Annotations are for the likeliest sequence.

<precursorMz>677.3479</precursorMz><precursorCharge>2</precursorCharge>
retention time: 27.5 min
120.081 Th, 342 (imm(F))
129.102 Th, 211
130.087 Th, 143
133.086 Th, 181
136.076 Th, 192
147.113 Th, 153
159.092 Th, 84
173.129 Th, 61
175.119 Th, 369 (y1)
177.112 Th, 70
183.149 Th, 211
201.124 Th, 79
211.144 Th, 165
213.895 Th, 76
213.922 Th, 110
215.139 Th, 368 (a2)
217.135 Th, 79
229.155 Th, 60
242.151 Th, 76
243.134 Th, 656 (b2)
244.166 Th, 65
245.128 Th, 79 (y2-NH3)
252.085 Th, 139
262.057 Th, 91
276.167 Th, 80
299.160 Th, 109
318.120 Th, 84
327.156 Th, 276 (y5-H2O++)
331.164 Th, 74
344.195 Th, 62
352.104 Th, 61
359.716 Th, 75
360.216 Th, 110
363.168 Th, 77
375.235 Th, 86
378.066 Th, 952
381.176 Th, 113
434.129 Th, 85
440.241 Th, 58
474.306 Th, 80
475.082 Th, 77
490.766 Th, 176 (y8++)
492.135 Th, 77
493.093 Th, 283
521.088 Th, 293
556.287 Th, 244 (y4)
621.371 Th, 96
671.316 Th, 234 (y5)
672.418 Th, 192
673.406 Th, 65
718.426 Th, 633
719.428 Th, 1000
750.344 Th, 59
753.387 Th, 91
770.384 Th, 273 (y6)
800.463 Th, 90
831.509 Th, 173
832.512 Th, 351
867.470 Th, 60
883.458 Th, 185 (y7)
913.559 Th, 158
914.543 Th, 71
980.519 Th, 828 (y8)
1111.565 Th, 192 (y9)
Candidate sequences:
1. LEMPLVDFFSR	99%
Modifications: none | Theoretical neutral mass: 1352.6799 Da | Mass error: +1.0 ppm | Matched intensity: 34% | Precursor neutral mass: 1352.681 Da | Order taken from the database: L1-E2, F8-S10

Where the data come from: Protein digestion was performed with trypsin. The fragmentation method was HCD, and the measurements were made on Q Exactive HF.